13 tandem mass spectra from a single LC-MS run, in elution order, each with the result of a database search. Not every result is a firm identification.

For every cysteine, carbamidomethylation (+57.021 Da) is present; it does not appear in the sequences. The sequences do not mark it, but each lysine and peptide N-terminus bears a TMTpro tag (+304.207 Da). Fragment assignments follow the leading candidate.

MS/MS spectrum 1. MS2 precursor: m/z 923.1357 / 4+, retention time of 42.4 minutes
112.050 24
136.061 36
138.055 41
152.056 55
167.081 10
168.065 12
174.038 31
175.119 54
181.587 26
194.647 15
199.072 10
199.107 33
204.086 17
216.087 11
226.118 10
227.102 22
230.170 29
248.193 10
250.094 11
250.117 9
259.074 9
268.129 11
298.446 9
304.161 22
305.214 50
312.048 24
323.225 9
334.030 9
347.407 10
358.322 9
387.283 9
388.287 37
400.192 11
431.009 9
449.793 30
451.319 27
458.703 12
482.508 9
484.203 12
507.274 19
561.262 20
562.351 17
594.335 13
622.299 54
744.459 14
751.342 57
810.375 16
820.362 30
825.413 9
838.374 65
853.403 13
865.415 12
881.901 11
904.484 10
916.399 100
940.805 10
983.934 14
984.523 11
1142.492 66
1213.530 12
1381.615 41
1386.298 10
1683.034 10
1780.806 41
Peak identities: y1 +R = 175.12, y2 +E = 304.16, y4 +QE = 561.26, y7 +PEE = 916.40, y7 2+ = 458.70, y9 +PE = 1142.49, y10 +A = 1213.53, y12 +PA = 1381.62, y15 +QRD = 1780.81, y17 2+ +AD = 983.93, b2 +SD = 507.27, b3 +D = 622.30, b4 +E = 751.34, b5 +S = 838.37, y15-H2O 2+ = 881.90, b5-H2O = 820.36, a5 = 810.38, internal-PE-CO = 199.11, internal-PE = 227.10, internal-DQR = 400.19, internal-PEEQ = 484.20, whole tag = 305.21
Proposed peptide: SDDESPS[Phospho]TSSGSSDADQRDPAAPEPEEQEER [30%]; or SDDESPSTS[Phospho]SGSSDADQRDPAAPEPEEQEER [15%]; or SDDESPST[Phospho]SSGSSDADQRDPAAPEPEEQEER [10%]; or SDDESPSTSS[Phospho]GSSDADQRDPAAPEPEEQEER [10%]

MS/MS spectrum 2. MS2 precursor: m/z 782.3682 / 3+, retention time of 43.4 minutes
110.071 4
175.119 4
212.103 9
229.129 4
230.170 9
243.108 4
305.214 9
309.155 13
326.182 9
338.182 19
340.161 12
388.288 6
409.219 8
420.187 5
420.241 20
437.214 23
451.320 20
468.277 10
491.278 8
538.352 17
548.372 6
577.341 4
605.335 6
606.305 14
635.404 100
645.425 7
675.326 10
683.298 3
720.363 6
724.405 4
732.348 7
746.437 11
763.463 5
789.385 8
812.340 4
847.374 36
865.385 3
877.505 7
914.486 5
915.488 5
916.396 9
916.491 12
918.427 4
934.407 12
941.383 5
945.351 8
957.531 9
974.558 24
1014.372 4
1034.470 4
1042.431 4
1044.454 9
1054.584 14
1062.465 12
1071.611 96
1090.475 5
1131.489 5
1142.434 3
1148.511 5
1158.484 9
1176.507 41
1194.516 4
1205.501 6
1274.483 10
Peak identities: y1 +K = 451.32, y2 +S = 538.35, y3 +P = 635.40, y4 +Q = 763.46, y5 +N = 877.51, y6 +P = 974.56, y7 +P = 1071.61, b1 +D = 420.24, b2 +A = 491.28, b3 +D = 606.31, b6 +S[Phospho]GD = 945.35, b9 +SQN = 1274.48, y4-NH3 = 746.44, y6-NH3 = 957.53, y7-NH3 = 1054.58, b4-H3PO4 = 675.33, b5-H3PO4 = 732.35, b6-H3PO4 = 847.37, b7-H3PO4 = 934.41, b7-H2O = 1014.37, b8-H3PO4 = 1062.47, b8-H2O = 1142.43, b9-H3PO4 = 1176.51, internal-NP = 212.10, internal-QN = 243.11, internal-NPP = 309.16, internal-QNP = 340.16, internal-QNPP = 437.21, whole tag = 305.21
Proposed peptide: DADS[Phospho]GDSQNPPNQPSK [99%]
Monoisotopic mass: 2344.0829 Da
Bonds covered: 11 of 15

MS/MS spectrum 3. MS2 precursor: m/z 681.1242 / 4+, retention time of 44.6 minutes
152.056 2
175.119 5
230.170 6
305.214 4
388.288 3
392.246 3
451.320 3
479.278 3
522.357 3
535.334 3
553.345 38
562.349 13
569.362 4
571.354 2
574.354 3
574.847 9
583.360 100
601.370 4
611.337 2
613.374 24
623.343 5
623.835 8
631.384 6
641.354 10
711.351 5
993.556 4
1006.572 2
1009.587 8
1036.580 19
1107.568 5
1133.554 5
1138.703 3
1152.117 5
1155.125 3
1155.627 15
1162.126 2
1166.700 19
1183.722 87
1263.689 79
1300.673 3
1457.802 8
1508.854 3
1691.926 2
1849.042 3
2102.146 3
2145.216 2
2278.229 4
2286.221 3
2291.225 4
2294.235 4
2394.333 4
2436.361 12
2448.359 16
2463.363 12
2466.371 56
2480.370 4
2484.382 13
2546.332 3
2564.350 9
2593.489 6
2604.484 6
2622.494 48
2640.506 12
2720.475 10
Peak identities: y1 +K = 451.32, y2 +A = 522.36, b1 +S = 392.25, b2 +S = 479.28, b6 = 1166.70, b10 = 1508.85, b13 +PSR = 1849.04, y12-H3PO4 = 1457.80, y16-H3PO4 = 2145.22, b6-H2O 2+ = 574.85, b16-H3PO4 = 2102.15, a6 = 1138.70, whole tag = 305.21
Proposed peptide: SSPASKPGSTPSRPS[Phospho]SAK [40%]; or SSPASKPGSTPSRPSS[Phospho]AK [35%]; or SSPASKPGSTPS[Phospho]RPSSAK [10%]
Species: Mus musculus

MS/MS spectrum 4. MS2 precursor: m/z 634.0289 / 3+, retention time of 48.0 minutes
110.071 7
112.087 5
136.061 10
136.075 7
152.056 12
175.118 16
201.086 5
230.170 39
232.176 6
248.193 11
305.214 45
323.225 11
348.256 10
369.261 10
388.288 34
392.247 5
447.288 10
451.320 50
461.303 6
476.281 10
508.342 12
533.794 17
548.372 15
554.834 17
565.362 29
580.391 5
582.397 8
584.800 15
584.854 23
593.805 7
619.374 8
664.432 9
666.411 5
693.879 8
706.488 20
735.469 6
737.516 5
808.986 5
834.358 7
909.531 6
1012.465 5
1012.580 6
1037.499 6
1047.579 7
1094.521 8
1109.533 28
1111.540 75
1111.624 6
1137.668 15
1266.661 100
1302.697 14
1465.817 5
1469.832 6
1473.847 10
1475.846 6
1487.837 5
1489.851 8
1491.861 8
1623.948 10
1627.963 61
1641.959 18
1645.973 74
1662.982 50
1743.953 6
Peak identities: y1 +K = 451.32, y2 +G = 508.34, y3 +G = 565.36, y4 +V = 664.43, y5 +A = 735.47, y7 +SS = 909.53, b1 +K = 737.52, b1 2+ = 369.26, b3-H3PO4 2+ = 447.29, b7-H3PO4 2+ = 619.37, whole tag = 305.21
Proposed peptide: KSS[Phospho]SSAVGGK [70%]; or KS[Phospho]SSSAVGGK [20%]
Species: Mus musculus

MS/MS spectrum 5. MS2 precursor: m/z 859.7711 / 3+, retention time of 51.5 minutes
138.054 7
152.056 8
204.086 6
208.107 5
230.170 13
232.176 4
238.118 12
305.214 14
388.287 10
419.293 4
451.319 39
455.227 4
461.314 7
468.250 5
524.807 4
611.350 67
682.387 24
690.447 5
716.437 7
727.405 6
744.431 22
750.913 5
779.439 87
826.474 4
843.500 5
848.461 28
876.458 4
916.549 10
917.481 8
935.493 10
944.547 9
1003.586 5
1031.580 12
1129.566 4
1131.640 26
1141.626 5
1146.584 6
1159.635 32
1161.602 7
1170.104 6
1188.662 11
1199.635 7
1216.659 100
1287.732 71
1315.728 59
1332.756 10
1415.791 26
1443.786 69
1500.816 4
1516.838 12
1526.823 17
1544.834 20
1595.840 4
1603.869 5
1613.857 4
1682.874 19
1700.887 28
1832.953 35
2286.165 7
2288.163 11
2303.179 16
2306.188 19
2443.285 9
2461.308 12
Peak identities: y1 +K = 451.32, y2 +C = 611.35, y3 +A = 682.39, y4 +P = 779.44, b1 +R = 461.31, b4 +GPE = 744.43, b5 +V = 843.50, b6 +T = 944.55, b7 +S = 1031.58, b8 +Q = 1159.64, b9 +G = 1216.66, b10 +V = 1315.73, b11 +Q = 1443.79, b12 +T = 1544.83, y5-H3PO4 = 848.46, y6-H3PO4 = 935.49, y6-H3PO4 2+ = 468.25, b4-NH3 = 727.41, b5-NH3 = 826.47, b8-H2O = 1141.63, b9-NH3 = 1199.64, b12-H2O = 1526.82, b13-H2O = 1613.86, b14-H3PO4 = 1700.89, a4 = 716.44, a6 = 916.55, a7 = 1003.59, a8 = 1131.64, a9 = 1188.66, a10 = 1287.73, a11 = 1415.79, a12 = 1516.84, whole tag = 305.21
Proposed peptide: RGPEVTSQGVQTSS[Phospho]PACK [95%]
Monoisotopic mass: 2576.2915 Da
Bonds covered: 14 of 17
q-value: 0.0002
Species: Mus musculus

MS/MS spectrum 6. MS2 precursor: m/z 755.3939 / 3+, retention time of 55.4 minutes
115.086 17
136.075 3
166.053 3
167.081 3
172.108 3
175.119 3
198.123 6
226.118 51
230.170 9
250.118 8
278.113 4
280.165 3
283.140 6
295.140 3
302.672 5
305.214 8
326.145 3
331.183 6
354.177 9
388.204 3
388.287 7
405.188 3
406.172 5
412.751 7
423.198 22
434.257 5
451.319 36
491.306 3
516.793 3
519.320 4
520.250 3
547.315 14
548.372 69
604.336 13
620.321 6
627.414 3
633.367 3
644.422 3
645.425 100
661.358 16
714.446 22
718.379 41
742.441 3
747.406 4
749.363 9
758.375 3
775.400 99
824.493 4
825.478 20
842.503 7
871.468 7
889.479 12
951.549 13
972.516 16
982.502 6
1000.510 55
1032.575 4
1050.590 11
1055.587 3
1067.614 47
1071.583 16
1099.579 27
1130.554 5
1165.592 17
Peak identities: y1 +K = 451.32, y2 +P = 548.37, y3 +P = 645.43, y7 = 1165.59, b3 +GNA = 547.32, b4 +G = 604.34, b5 +G = 661.36, b6 +G = 718.38, b7 +G = 775.40, b9 +PQ = 1000.51, b10 +V = 1099.58, y3-H2O = 627.41, y4-H3PO4 = 714.45, y5-H3PO4 = 842.50, y7-H3PO4 = 1067.61, b7-NH3 = 758.38, b9-H2O = 982.50, a3 = 519.32, a5 = 633.37, a7 = 747.41, a9 = 972.52, a10 = 1071.58, internal-PQ-CO = 198.12, internal-PQ = 226.12, internal-GPQ = 283.14, internal-PQQ = 354.18, whole tag = 305.21
Proposed peptide: GNAGGGGPQVPQQS[Phospho]PPK [99%]
Monoisotopic mass: 2263.1607 Da
Bonds covered: 10 of 16
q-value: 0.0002
Species: Mus musculus

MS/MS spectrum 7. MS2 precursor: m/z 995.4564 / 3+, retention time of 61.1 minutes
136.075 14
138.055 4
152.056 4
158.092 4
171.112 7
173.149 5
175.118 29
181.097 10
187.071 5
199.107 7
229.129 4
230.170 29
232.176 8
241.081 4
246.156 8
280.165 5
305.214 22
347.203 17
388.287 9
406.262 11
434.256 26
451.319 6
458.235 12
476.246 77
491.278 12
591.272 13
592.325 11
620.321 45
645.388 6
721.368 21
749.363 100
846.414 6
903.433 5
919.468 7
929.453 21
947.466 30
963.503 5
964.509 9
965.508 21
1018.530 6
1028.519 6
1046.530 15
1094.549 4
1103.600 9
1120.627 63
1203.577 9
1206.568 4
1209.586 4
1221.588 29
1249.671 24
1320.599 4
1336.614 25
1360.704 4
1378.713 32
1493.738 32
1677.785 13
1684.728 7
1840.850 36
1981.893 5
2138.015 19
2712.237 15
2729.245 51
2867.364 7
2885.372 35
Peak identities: y1 +R = 175.12, y2 +A = 246.16, y3 +T = 347.20, y4 +E = 476.25, y5 +D = 591.27, y7 +PK = 1120.63, y8 +E = 1249.67, y9 +E = 1378.71, y10 +D = 1493.74, b1 +E = 434.26, b2 +G = 491.28, b3 +E = 620.32, b4 +E = 749.36, b5 +P = 846.41, b6 +T = 947.47, b7 +V = 1046.53, b8 +Y = 1209.59, y1-NH3 = 158.09, y2-NH3 = 229.13, y4-H2O = 458.24, y7-NH3 = 1103.60, y9-H2O = 1360.70, y12-H3PO4 = 1677.79, y13-H3PO4 = 1840.85, y16-H3PO4 = 2138.02, b6-H2O = 929.45, b7-H2O = 1028.52, a1 = 406.26, a3 = 592.33, a4 = 721.37, a6 = 919.47, a7 = 1018.53, internal-PT-CO = 171.11, internal-PT-H2O = 181.10, internal-GE = 187.07, internal-PT = 199.11, internal-PKD = 645.39, Imm-Y = 136.08, whole tag = 305.21
Proposed peptide: EGEEPTVYS[Phospho]DDEEPKDETAR [99%]
Monoisotopic mass: 2983.3469 Da
Bonds covered: 17 of 19
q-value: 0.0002
Species: Mus musculus

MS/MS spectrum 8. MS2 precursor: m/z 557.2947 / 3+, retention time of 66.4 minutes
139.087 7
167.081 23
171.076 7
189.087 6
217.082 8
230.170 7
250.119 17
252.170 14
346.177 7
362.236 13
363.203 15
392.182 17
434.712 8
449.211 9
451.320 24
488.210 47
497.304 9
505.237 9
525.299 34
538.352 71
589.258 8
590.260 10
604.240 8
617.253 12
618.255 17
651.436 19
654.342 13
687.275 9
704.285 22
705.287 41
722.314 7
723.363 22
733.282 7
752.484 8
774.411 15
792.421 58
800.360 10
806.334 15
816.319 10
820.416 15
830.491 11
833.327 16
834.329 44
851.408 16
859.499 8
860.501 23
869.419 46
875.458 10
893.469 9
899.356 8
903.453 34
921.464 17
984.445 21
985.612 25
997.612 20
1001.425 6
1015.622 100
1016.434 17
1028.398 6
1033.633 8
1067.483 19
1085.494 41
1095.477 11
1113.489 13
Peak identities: y1 +K = 451.32, y2 +S = 538.35, y3 +L = 651.44, y4 +T = 752.48, b1 +G = 362.24, b2 +Y = 525.30, b3 +E = 654.34, b4-H3PO4 = 723.36, b5-H3PO4 = 820.42, b6-H3PO4 = 921.46, b6-H2O = 1001.43, a2 = 497.30
Proposed peptide: GYES[Phospho]PTLSK [99%]
Monoisotopic mass: 1668.8621 Da
Bonds covered: 7 of 8
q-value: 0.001

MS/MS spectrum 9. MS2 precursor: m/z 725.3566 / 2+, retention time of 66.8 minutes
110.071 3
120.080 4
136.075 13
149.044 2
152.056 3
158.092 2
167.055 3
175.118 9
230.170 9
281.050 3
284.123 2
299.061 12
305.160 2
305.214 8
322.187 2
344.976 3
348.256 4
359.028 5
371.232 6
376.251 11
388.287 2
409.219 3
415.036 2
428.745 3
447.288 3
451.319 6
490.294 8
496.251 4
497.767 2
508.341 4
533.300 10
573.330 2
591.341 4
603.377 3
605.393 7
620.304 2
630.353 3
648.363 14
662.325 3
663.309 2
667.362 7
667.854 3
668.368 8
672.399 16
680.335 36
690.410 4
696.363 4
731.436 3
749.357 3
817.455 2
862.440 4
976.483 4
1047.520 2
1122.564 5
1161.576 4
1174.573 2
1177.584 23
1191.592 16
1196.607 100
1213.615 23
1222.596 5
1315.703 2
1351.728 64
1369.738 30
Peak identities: y1 +R = 175.12, y2 +F = 322.19, y3 +S = 409.22, y4 +S = 496.25, y6 +PS = 680.34, b1 +A = 376.25, b2 +N = 490.29, b3 +L = 603.38, y1-NH3 = 158.09, y2-NH3 = 305.16, y6-H2O = 662.33, y6-NH3 = 663.31, y7-H3PO4 = 749.36, y8-H3PO4 = 862.44, y9-H3PO4 = 976.48, b4-H3PO4 = 672.40, a1 = 348.26, Imm-F = 120.08, whole tag = 305.21
Proposed peptide: ANLS[Phospho]PSSSFR [99%]
Monoisotopic mass: 1448.6985 Da
Bonds covered: 8 of 9
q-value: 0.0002
Species: Mus musculus

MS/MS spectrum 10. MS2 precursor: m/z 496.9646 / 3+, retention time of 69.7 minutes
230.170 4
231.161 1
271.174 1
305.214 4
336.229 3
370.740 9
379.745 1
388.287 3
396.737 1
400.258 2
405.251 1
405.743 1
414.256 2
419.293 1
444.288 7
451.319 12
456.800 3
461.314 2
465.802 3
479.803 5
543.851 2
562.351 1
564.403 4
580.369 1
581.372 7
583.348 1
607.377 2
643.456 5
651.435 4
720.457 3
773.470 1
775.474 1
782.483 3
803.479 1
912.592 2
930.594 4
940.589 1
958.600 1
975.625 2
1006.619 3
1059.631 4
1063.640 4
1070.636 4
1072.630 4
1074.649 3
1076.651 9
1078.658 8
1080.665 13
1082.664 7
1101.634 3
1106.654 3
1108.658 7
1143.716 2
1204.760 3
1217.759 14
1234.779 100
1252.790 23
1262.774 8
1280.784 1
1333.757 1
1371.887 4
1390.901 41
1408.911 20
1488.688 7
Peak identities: y1 +K = 451.32, y2 +L = 564.40, y3 +S = 651.44, b1 +R = 461.31, b1 2+ = 231.16, b3 2+ +PL = 336.23, y4-H3PO4 = 720.46, y6-H3PO4 = 930.59, y6-H3PO4 2+ = 465.80, b2-NH3 2+ = 271.17, b4-H3PO4 2+ = 370.74, b5-H3PO4 2+ = 414.26, b6-H3PO4 = 940.59, a3 = 643.46, whole tag = 305.21
Proposed peptide: RPLS[Phospho]SLK [90%]
Monoisotopic mass: 1487.8722 Da
Bonds covered: 5 of 6
Species: Mus musculus

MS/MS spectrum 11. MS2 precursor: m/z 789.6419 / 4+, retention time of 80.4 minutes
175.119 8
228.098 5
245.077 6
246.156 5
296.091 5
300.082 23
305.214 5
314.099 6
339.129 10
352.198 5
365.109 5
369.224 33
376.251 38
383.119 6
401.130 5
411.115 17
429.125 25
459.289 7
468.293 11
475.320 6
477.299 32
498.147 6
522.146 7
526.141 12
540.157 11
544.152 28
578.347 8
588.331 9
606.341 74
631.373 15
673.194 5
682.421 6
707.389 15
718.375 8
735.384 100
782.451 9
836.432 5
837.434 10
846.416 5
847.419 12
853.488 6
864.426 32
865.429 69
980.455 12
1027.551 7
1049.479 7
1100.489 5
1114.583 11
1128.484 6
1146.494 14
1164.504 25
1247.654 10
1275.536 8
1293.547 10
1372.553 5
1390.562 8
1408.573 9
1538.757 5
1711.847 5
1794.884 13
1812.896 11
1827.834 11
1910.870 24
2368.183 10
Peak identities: y1 +R = 175.12, y3 +PP = 369.22, y4 +V = 468.29, y7 +SNI = 782.45, y8 +A = 853.49, y10 +SS = 1027.55, y11 +S = 1114.58, b1 +A = 376.25, b2 +V = 475.32, b15 = 1827.83, y3-NH3 = 352.20, b4-H3PO4 = 631.37, b15-H3PO4 2+ = 865.43, b16-H2O = 1910.87, whole tag = 305.21
Proposed peptide: AVSS[Phospho]PPTS[Phospho]PRPGSAATISSSASNIVPPR [40%]; or AVSS[Phospho]PPTSPRPGS[Phospho]AATISSSASNIVPPR [15%]; or AVS[Phospho]SPPTS[Phospho]PRPGSAATISSSASNIVPPR [10%]; or AVSS[Phospho]PPT[Phospho]SPRPGSAATISSSASNIVPPR [5%]

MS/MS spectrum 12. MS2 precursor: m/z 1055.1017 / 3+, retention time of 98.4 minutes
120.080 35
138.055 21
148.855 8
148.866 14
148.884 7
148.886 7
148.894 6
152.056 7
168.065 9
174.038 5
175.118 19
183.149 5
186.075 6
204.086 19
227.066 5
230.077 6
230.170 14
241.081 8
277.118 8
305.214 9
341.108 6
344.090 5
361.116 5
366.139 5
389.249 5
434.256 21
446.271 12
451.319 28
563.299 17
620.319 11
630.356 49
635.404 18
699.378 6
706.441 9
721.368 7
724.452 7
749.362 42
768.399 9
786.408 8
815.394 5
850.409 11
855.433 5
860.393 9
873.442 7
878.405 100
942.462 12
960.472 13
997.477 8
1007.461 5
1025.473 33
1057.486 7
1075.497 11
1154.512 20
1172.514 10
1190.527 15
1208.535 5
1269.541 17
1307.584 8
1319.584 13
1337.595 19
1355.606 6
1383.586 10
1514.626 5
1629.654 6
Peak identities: y1 +R = 175.12, y3 +TL = 389.25, y4 +G = 446.27, y6 +PS = 630.36, b1 +E = 434.26, b2 +E = 563.30, b3 +G = 620.32, b4 +E = 749.36, b5 +E = 878.41, b6 +F = 1025.47, b7 +E = 1154.51, b8 +D = 1269.54, b9 +N = 1383.59, b10 +M = 1514.63, b11 +D = 1629.65, y7-H3PO4 = 699.38, y8-H3PO4 = 786.41, y9-H3PO4 = 873.44, y10-H3PO4 = 960.47, y11-H3PO4 = 1075.50, y12-H3PO4 = 1190.53, y13-H3PO4 = 1337.60, b5-H2O = 860.39, b6-H2O = 1007.46, a4 = 721.37, a5 = 850.41, a6 = 997.48, internal-DN = 230.08, internal-EF = 277.12, internal-DNM = 361.12, Imm-F = 120.08, whole tag = 305.21
Proposed peptide: EEGEEFEDNMDVFDDSSSS[Phospho]PSGTLR [95%]
Monoisotopic mass: 3162.2821 Da
Bonds covered: 15 of 24
Species: Mus musculus

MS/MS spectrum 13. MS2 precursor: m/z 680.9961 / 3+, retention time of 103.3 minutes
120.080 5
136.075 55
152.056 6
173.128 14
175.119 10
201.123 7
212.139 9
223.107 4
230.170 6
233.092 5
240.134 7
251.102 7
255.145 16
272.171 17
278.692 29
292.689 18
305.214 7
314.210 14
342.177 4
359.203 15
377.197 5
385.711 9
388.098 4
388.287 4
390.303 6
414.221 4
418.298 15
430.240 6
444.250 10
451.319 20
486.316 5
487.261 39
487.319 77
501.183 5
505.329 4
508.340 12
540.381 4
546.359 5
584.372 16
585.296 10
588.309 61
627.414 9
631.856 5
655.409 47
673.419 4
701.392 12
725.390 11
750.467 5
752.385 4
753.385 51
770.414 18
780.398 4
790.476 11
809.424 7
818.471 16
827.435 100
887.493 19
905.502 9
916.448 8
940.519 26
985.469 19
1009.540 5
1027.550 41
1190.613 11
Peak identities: y1 +R = 175.12, y2 +P = 272.17, y3 +S = 359.20, y4 +A = 430.24, y5 +G = 487.26, y6 +T = 588.31, y7 +L = 701.39, b1 +L = 418.30, b2 +S[Phospho] = 585.30, b4 +PA = 753.39, b5 +Y = 916.45, y2-NH3 = 255.15, y3-NH3 = 342.18, y8-H3PO4 = 770.41, y8-H3PO4 2+ = 385.71, y9-H3PO4 = 827.44, y9-H3PO4 2+ = 414.22, y10-H3PO4 = 940.52, y11-H3PO4 = 1027.55, y12-H3PO4 = 1190.61, b2-H3PO4 = 487.32, b3-H3PO4 = 584.37, b4-H3PO4 = 655.41, b5-H3PO4 = 818.47, b6-H3PO4 = 905.50, b6-H2O = 985.47, a1 = 390.30, a4 = 725.39, internal-SL-CO = 173.13, internal-SL = 201.12, internal-YS-CO = 223.11, internal-YS-H2O = 233.09, internal-YS = 251.10, Imm-Y = 136.08, whole tag = 305.21
Proposed peptide: LS[Phospho]PAYSLGS[Phospho]LTGASPR [99%]
Monoisotopic mass: 2039.9655 Da
Bonds covered: 11 of 15
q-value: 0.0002
Species: Mus musculus

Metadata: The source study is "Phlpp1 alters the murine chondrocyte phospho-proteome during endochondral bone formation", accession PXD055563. Sample: Mus musculus. Experimental condition: material: chondrocytes; extract: phosphopeptide enriched (Fe-NTA); fraction: 08. Cleaved with trypsin. Mass spectrometer used: Orbitrap Fusion Lumos.